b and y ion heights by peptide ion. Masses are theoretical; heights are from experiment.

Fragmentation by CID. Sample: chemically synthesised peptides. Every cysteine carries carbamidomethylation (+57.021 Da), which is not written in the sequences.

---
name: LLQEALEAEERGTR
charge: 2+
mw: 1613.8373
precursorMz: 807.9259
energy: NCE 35
peaks:
  - peak_mz: 276.167
    int: 3.0
    assignment: "y2+"
  - peak_mz: 333.188
    int: 36.0
    assignment: "y3+"
  - peak_mz: 355.234
    int: 9.0
    assignment: "b3+"
  - peak_mz: 409.709
    int: 14.0
    assignment: "y7++"
  - peak_mz: 474.231
    int: 3.0
    assignment: "y8++"
  - peak_mz: 484.277
    int: 11.0
    assignment: "b4+"
  - peak_mz: 489.289
    int: 57.0
    assignment: "y4+"
  - peak_mz: 530.773
    int: 5.0
    assignment: "y9++"
  - peak_mz: 555.314
    int: 20.0
    assignment: "b5+"
  - peak_mz: 566.291
    int: 100.0
    assignment: "y10++"
  - peak_mz: 618.332
    int: 70.0
    assignment: "y5+"
  - peak_mz: 630.813
    int: 13.0
    assignment: "y11++"
  - peak_mz: 641.836
    int: 3.0
    assignment: "b11++"
  - peak_mz: 668.398
    int: 20.0
    assignment: "b6+"
  - peak_mz: 670.346
    int: 2.0
    assignment: "b12++"
  - peak_mz: 694.842
    int: 24.0
    assignment: "y12++"
  - peak_mz: 720.870
    int: 3.0
    assignment: "b13++"
  - peak_mz: 747.374
    int: 8.0
    assignment: "y6+"
  - peak_mz: 751.384
    int: 21.0
    assignment: "y13++"
  - peak_mz: 797.440
    int: 12.0
    assignment: "b7+"
  - peak_mz: 818.411
    int: 50.0
    assignment: "y7+"
  - peak_mz: 868.477
    int: 12.0
    assignment: "b8+"
  - peak_mz: 947.454
    int: 13.0
    assignment: "y8+"
  - peak_mz: 997.520
    int: 15.0
    assignment: "b9+"
  - peak_mz: 1060.538
    int: 10.0
    assignment: "y9+"
  - peak_mz: 1126.563
    int: 9.0
    assignment: "b10+"
  - peak_mz: 1131.575
    int: 13.0
    assignment: "y10+"
  - peak_mz: 1260.618
    int: 7.0
    assignment: "y11+"
  - peak_mz: 1282.664
    int: 28.0
    assignment: "b11+"
  - peak_mz: 1339.685
    int: 9.0
    assignment: "b12+"
  - peak_mz: 1388.676
    int: 3.0
    assignment: "y12+"
  - peak_mz: 1440.733
    int: 26.0
    assignment: "b13+"

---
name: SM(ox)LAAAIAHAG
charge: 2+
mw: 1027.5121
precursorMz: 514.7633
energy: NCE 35
peaks:
  - peak_mz: 235.075
    int: 35.1
    assignment: "b2+"
  - peak_mz: 270.150
    int: 5.4
    assignment: "y6++"
  - peak_mz: 284.135
    int: 16.2
    assignment: "y3+"
  - peak_mz: 341.188
    int: 48.7
    assignment: "y8++"
  - peak_mz: 348.159
    int: 43.2
    assignment: "b3+"
  - peak_mz: 355.172
    int: 43.2
    assignment: "y4+"
  - peak_mz: 397.730
    int: 2.7
    assignment: "y9++"
  - peak_mz: 419.196
    int: 37.8
    assignment: "b4+"
  - peak_mz: 441.729
    int: 37.8
    assignment: "b9++"
  - peak_mz: 468.257
    int: 43.2
    assignment: "y5+"
  - peak_mz: 471.247
    int: 5.4
    assignment: "y10++"
  - peak_mz: 477.247
    int: 32.4
    assignment: "b10++"
  - peak_mz: 490.233
    int: 29.7
    assignment: "b5+"
  - peak_mz: 539.294
    int: 45.9
    assignment: "y6+"
  - peak_mz: 561.270
    int: 27.0
    assignment: "b6+"
  - peak_mz: 610.331
    int: 70.3
    assignment: "y7+"
  - peak_mz: 674.354
    int: 29.7
    assignment: "b7+"
  - peak_mz: 681.368
    int: 78.4
    assignment: "y8+"
  - peak_mz: 745.391
    int: 13.5
    assignment: "b8+"
  - peak_mz: 794.452
    int: 100.0
    assignment: "y9+"
  - peak_mz: 882.450
    int: 5.4
    assignment: "b9+"

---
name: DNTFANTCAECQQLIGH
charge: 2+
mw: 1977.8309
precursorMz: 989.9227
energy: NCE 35
peaks:
  - peak_mz: 326.182
    int: 16.7
    assignment: "y3+"
  - peak_mz: 331.125
    int: 8.3
    assignment: "b3+"
  - peak_mz: 439.266
    int: 20.8
    assignment: "y4+"
  - peak_mz: 478.193
    int: 8.3
    assignment: "b4+"
  - peak_mz: 549.230
    int: 29.2
    assignment: "b5+"
  - peak_mz: 567.325
    int: 16.7
    assignment: "y5+"
  - peak_mz: 658.790
    int: 8.3
    assignment: "y11++"
  - peak_mz: 663.273
    int: 12.5
    assignment: "b6+"
  - peak_mz: 695.383
    int: 16.7
    assignment: "y6+"
  - peak_mz: 715.811
    int: 4.2
    assignment: "y12++"
  - peak_mz: 751.330
    int: 16.7
    assignment: "y13++"
  - peak_mz: 764.321
    int: 20.8
    assignment: "b7+"
  - peak_mz: 824.864
    int: 45.8
    assignment: "y14++"
  - peak_mz: 855.414
    int: 91.7
    assignment: "y7+"
  - peak_mz: 875.388
    int: 54.2
    assignment: "y15++"
  - peak_mz: 924.352
    int: 16.7
    assignment: "b8+"
  - peak_mz: 932.409
    int: 16.7
    assignment: "y16++"
  - peak_mz: 1055.494
    int: 83.3
    assignment: "y9+"
  - peak_mz: 1124.431
    int: 20.8
    assignment: "b10+"
  - peak_mz: 1215.525
    int: 100.0
    assignment: "y10+"
  - peak_mz: 1284.462
    int: 8.3
    assignment: "b11+"
  - peak_mz: 1316.572
    int: 83.3
    assignment: "y11+"
  - peak_mz: 1412.521
    int: 29.2
    assignment: "b12+"
  - peak_mz: 1430.615
    int: 95.8
    assignment: "y12+"
  - peak_mz: 1501.652
    int: 79.2
    assignment: "y13+"
  - peak_mz: 1540.579
    int: 12.5
    assignment: "b13+"
  - peak_mz: 1648.721
    int: 8.3
    assignment: "y14+"
  - peak_mz: 1653.663
    int: 20.8
    assignment: "b14+"
  - peak_mz: 1749.768
    int: 37.5
    assignment: "y15+"
  - peak_mz: 1766.747
    int: 45.8
    assignment: "b15+"
  - peak_mz: 1823.769
    int: 8.3
    assignment: "b16+"

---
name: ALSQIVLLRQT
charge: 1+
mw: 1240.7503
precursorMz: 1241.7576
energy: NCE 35
peaks:
  - peak_mz: 400.219
    int: 2.0
    assignment: "b4+"
  - peak_mz: 404.225
    int: 2.0
    assignment: "y3+"
  - peak_mz: 513.303
    int: 9.0
    assignment: "b5+"
  - peak_mz: 517.309
    int: 3.0
    assignment: "y4+"
  - peak_mz: 612.372
    int: 16.0
    assignment: "b6+"
  - peak_mz: 630.393
    int: 4.0
    assignment: "y5+"
  - peak_mz: 725.456
    int: 20.0
    assignment: "b7+"
  - peak_mz: 729.462
    int: 5.0
    assignment: "y6+"
  - peak_mz: 838.540
    int: 14.0
    assignment: "b8+"
  - peak_mz: 842.546
    int: 5.0
    assignment: "y7+"
  - peak_mz: 970.604
    int: 5.0
    assignment: "y8+"
  - peak_mz: 994.641
    int: 100.0
    assignment: "b9+"
  - peak_mz: 1057.636
    int: 8.0
    assignment: "y9+"
  - peak_mz: 1122.699
    int: 74.0
    assignment: "b10+"
  - peak_mz: 1170.720
    int: 2.0
    assignment: "y10+"

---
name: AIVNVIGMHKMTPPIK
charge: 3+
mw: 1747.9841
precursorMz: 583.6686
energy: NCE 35
peaks:
  - peak_mz: 185.128
    int: 4.0
    assignment: "b2+"
  - peak_mz: 284.197
    int: 2.0
    assignment: "b3+"
  - peak_mz: 398.240
    int: 2.0
    assignment: "b4+"
  - peak_mz: 407.746
    int: 1.0
    assignment: "y7++"
  - peak_mz: 454.302
    int: 2.0
    assignment: "y4+"
  - peak_mz: 476.276
    int: 2.0
    assignment: "y8++"
  - peak_mz: 497.308
    int: 4.0
    assignment: "b5+"
  - peak_mz: 532.308
    int: 1.0
    assignment: "b10++"
  - peak_mz: 541.796
    int: 2.0
    assignment: "y9++"
  - peak_mz: 555.350
    int: 6.0
    assignment: "y5+"
  - peak_mz: 570.307
    int: 11.0
    assignment: "y10++"
  - peak_mz: 610.392
    int: 3.0
    assignment: "b6+"
  - peak_mz: 626.849
    int: 26.0
    assignment: "y11++"
  - peak_mz: 648.352
    int: 1.0
    assignment: "b12++"
  - peak_mz: 676.383
    int: 9.0
    assignment: "y12++"
  - peak_mz: 686.391
    int: 3.0
    assignment: "y6+"
  - peak_mz: 733.405
    int: 40.0
    assignment: "y13++"
  - peak_mz: 745.405
    int: 2.0
    assignment: "b14++"
  - peak_mz: 782.939
    int: 100.0
    assignment: "y14++"
  - peak_mz: 801.947
    int: 4.0
    assignment: "b15++"

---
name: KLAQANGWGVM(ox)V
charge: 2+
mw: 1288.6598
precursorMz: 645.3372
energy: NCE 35
peaks:
  - peak_mz: 265.122
    int: 64.0
    assignment: "y2+"
  - peak_mz: 313.223
    int: 9.0
    assignment: "b3+"
  - peak_mz: 364.190
    int: 6.0
    assignment: "y3+"
  - peak_mz: 421.212
    int: 24.0
    assignment: "y4+"
  - peak_mz: 441.282
    int: 12.0
    assignment: "b4+"
  - peak_mz: 512.319
    int: 16.0
    assignment: "b5+"
  - peak_mz: 513.280
    int: 11.0
    assignment: "b10++"
  - peak_mz: 586.798
    int: 86.0
    assignment: "b11++"
  - peak_mz: 607.291
    int: 10.0
    assignment: "y5+"
  - peak_mz: 626.362
    int: 18.0
    assignment: "b6+"
  - peak_mz: 664.312
    int: 13.0
    assignment: "y6+"
  - peak_mz: 683.383
    int: 9.0
    assignment: "b7+"
  - peak_mz: 778.355
    int: 14.0
    assignment: "y7+"
  - peak_mz: 849.392
    int: 14.0
    assignment: "y8+"
  - peak_mz: 869.463
    int: 60.0
    assignment: "b8+"
  - peak_mz: 926.484
    int: 12.0
    assignment: "b9+"
  - peak_mz: 977.451
    int: 14.0
    assignment: "y9+"
  - peak_mz: 1025.553
    int: 100.0
    assignment: "b10+"
  - peak_mz: 1048.488
    int: 6.0
    assignment: "y10+"
  - peak_mz: 1161.572
    int: 1.0
    assignment: "y11+"
  - peak_mz: 1172.588
    int: 1.0
    assignment: "b11+"